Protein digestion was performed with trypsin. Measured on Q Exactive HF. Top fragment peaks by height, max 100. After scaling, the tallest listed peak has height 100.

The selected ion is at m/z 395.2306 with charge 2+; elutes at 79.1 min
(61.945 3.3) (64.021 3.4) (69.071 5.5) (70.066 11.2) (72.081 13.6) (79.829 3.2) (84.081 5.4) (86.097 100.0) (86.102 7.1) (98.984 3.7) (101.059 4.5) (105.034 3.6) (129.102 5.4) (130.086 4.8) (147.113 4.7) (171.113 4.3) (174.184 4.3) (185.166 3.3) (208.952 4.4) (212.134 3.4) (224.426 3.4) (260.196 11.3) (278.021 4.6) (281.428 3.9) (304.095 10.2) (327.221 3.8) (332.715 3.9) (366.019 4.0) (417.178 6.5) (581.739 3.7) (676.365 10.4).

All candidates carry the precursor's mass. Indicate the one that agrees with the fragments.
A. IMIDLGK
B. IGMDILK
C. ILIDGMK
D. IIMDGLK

IGMDILK, candidate B. Matched b and y ions: 2 for A, 5 for B, 2 for C and 3 for D.

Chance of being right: 99%
Assigned peaks: 84.08 imm K-17; 86.10 imm L/I; 129.10 y1-18; 130.09 y1-17; 147.11 y1; 171.11 b2; 260.20 y2; 304.10 int(GMD); 417.18 b4; 676.37 y6